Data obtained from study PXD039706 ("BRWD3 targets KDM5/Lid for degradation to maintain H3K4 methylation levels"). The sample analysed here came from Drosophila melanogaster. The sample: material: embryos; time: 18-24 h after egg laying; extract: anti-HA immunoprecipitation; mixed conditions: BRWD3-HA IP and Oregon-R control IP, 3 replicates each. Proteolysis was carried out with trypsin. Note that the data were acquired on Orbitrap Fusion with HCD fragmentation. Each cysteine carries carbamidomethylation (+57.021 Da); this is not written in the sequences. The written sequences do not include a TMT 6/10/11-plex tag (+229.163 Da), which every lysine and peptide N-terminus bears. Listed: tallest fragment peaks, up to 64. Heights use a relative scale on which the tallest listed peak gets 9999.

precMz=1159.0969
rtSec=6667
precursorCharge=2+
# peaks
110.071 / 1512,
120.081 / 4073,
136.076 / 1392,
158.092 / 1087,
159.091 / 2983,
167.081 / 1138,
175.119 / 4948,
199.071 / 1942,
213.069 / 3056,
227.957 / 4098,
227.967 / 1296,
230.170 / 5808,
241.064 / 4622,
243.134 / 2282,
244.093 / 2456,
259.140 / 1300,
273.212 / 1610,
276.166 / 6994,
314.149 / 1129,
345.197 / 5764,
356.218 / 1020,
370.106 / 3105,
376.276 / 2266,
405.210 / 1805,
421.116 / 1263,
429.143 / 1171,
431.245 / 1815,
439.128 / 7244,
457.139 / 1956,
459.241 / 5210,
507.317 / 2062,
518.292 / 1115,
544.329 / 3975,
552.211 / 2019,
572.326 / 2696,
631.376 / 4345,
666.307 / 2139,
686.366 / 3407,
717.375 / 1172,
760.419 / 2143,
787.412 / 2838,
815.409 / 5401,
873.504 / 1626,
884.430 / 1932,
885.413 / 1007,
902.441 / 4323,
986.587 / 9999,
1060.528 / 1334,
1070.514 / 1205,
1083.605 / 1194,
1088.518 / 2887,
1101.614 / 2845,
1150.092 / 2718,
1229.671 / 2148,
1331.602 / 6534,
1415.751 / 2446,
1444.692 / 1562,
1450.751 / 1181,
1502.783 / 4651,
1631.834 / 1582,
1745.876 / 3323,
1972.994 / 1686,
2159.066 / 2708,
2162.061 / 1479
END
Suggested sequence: DNLNESWQDLLELIETR [0.99]
Modifications: only the fixed ones | Chemical formula: C98[13C]4H162N25[15N]O35 | Monoisotopic mass: 2316.1800 Da | Share of listed intensity explained: 69% | Bond coverage: 16 of 16 | Measured neutral mass: 2316.179 Da | Residues the ladder does not order: none
Marked peaks:
986.587: y8
276.166: y2
1331.602: b9
230.170: intact tag
345.197: b1
815.409: b5
459.241: b2
175.119: y1
1502.783: y12
631.376: y5
902.441: b6
544.329: a3
686.366: b4
1745.876: y14
159.091: immonium W
1088.518: b7
1101.614: y9
787.412: a5
1150.092: precursor-H2O 2+
572.326: b3
244.093: int(NE)
1415.751: y11
243.134: int(LE)
1229.671: y10
760.419: y6
884.430: b6-H2O
431.245: a2
405.210: y3
1972.994: y16
873.504: y7
1631.834: y13
1444.692: b10
1060.528: a7
259.140: y2-NH3
1070.514: b7-H2O
1083.605: y9-H2O
518.292: y4
158.092: y1-NH3
356.218: int(LLE)
885.413: b6-NH3